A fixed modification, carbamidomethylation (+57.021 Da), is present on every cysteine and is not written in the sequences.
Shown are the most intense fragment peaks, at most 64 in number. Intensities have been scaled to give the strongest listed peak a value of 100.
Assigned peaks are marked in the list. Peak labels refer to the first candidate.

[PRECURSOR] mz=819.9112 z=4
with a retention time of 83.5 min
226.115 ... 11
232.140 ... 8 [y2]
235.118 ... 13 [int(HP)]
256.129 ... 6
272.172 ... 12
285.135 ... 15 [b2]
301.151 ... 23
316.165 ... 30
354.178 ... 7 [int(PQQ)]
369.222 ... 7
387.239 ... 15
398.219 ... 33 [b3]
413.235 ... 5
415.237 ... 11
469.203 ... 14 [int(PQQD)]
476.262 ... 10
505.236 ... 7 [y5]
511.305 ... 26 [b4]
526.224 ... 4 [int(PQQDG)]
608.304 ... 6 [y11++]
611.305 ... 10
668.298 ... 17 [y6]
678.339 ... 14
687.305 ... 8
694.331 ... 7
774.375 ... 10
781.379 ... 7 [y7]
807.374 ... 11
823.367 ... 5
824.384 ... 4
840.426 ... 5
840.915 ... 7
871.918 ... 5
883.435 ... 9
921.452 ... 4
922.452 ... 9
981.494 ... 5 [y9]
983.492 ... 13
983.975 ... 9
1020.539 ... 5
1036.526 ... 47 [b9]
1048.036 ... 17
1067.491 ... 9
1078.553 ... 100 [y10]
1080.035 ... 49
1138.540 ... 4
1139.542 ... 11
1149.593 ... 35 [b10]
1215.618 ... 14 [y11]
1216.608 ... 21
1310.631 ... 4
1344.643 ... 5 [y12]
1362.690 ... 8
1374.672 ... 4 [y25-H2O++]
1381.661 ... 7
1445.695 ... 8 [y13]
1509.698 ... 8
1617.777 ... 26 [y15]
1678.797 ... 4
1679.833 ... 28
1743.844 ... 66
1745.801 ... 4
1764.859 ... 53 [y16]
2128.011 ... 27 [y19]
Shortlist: {"FHLLPQQDGIYSIFATTEHPSLIYGSEGR": 0.99}
Molecular formula: C150H222N38O45
Monoisotopic mass: 3275.6251 Da
Share of listed intensity explained: 49%
Bond coverage: 16 of 28
Protein match: DNA damage-binding protein 1 (SMACR_04731, A0A8S8ZEN6)
Stretches of unproven order: F1-H2, P5-G9, Y11-I13, A15-T16, S21-L22, G25-E27, G28-R29
Another precursor seems to contribute: SNVPAFVPHAEGLAM(ox)LEAMGFPR (3+, m/z 819.74): y2 272.172, b3 301.151, y4 476.262, y6 678.339, y10 1138.540

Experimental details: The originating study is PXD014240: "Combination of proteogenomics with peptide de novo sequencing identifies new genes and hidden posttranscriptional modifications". The biological material was derived from Sordaria macrospora. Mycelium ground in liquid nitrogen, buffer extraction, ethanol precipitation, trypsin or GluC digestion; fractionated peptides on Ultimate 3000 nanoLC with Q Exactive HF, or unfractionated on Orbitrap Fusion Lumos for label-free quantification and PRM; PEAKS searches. Experimental condition: strain: R19027 (wild type); genotype: wild type; genome: PRJNA391581; material: mycelium; time: 7 days; medium: BMM liquid medium; method: trypsin digestion, pH 8. Proteins were cut into peptides with trypsin.